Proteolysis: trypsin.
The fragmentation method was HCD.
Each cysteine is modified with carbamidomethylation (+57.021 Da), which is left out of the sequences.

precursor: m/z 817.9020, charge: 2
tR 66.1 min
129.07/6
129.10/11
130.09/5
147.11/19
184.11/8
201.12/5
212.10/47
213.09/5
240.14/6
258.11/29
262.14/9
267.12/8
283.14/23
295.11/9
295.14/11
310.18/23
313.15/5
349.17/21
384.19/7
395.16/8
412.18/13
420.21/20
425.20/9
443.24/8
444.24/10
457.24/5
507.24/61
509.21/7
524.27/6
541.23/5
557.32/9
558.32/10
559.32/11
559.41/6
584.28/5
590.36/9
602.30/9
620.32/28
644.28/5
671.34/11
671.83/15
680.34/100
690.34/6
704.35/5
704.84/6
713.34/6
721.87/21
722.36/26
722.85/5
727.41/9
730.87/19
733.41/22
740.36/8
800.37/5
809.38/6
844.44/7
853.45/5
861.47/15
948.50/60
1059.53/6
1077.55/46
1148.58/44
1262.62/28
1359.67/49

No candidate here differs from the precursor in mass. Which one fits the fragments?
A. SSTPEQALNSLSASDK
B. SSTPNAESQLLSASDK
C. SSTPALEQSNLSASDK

B fits best. Count of matched b and y ions: 10 for A, 15 for B and 10 for C.

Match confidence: confident, 99%
Ions assigned:
y13++	680.34
y5	507.24
y9	948.50
y13	1359.67
internal-PN	212.10
y10	1077.55
y11	1148.58
b3-H2O	258.11
y6	620.32
y12	1262.62
y14-H2O++ isotope	722.36
internal-PNA	283.14
y7	733.41
y14-H2O++	721.87
y3	349.17
y4	420.21
y14++	730.87
y1	147.11
y13-NH3++	671.83
y8	861.47
internal-TPN-H2O	295.14
y13-H2O++	671.34
y1-H2O	129.10
y2	262.14
internal-PN-CO	184.11
y8-NH3	844.44
internal-TPNA	384.19
y10-H2O	1059.53
y1-NH3	130.09
b6-NH3	541.23
internal-LS	201.12
internal-TPN	313.15